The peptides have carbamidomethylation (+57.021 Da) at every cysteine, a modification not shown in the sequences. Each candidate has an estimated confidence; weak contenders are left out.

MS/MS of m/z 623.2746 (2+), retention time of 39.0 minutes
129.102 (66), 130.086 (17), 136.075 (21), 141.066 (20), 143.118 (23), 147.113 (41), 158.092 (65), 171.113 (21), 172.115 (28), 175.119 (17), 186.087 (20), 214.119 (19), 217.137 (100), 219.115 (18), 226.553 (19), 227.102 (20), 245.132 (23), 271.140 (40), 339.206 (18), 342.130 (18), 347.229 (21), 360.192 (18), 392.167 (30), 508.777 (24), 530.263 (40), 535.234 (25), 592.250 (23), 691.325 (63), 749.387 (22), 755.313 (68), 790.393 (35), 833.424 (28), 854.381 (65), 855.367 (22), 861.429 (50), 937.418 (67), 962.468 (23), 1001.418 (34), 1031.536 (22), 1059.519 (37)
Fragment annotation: 175.119 is y1, 592.250 is y4, 755.313 is y5, 854.381 is y6, 1001.418 is y7, 245.132 is b2, 392.167 is b3, 158.092 is y1-NH3, 937.418 is y7-CH4SO, 217.137 is a2, 360.192 is int IM[Oxidation]V, 136.075 is Imm-Y
Best match: MIM[Oxidation]VYCEQR
Posterior probability: 99%
Modified residues: oxidation on M3
Precursor mass error: -0.4 ppm
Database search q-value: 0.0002
Species: Fervidobacterium pennivorans

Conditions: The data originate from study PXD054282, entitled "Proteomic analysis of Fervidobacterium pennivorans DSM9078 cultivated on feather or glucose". The sample was obtained from Fervidobacterium pennivorans DSM 9078. Experimental condition: strain: DSM 9078; genome: CP003260. Peptides were generated by digestion with trypsin. Instrument: Orbitrap Exploris 480.